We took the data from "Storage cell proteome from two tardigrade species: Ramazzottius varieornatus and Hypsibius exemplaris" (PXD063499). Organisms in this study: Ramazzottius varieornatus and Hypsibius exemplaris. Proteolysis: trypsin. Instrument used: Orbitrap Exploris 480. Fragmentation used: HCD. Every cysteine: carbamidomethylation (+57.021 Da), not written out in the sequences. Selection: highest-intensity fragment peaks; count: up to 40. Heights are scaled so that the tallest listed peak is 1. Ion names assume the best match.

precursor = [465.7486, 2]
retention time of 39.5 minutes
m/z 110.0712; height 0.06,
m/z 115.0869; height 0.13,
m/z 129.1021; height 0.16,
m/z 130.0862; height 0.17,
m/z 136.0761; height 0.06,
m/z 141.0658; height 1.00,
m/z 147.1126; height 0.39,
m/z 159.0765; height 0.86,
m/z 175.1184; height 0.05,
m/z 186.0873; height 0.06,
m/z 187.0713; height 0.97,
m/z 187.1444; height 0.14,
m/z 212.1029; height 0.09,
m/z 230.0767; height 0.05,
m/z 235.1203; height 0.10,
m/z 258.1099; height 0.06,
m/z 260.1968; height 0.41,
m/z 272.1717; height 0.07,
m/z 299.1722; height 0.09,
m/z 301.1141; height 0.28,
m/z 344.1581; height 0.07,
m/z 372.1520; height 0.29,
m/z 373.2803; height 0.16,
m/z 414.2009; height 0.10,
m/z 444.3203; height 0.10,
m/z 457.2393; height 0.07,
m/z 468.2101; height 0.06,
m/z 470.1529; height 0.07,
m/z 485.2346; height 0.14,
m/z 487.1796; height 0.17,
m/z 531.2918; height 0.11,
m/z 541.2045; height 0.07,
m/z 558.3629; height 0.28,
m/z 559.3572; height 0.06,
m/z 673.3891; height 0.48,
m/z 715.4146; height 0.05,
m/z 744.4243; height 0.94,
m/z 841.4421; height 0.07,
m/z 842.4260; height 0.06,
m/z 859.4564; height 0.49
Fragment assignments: y1 +K at 147.1126, y2 +L at 260.1968, y3 +I at 373.2803, y4 +A at 444.3203, y5 +N at 558.3629, y6 +D at 673.3891, y7 +A at 744.4243, y8 +D at 859.4564, b2 +AD at 187.0713, b3 +A at 258.1099, b5 +DN at 487.1796, y1-H2O at 129.1021, y1-NH3 at 130.0862, y8-H2O at 841.4421, y8-NH3 at 842.4260, b5-NH3 at 470.1529, a2 at 159.0765, precursor-NH3++ at 457.2393, internal NA at 186.0873, internal DN at 230.0767, internal NAI at 299.1722, internal ADN at 301.1141, internal ADNA at 372.1520, internal DNAI at 414.2009
Interpretation: ADADNAILK
Est. probability: 99%
PTMs: none
Elemental formula: C39H67N11O15
Theoretical neutral mass: 929.4818 Da
Share of listed intensity explained: 75%
Bond coverage: 8 of 8
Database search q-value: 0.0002
Precursor neutral mass: 929.483 Da
Residues the ladder does not order: none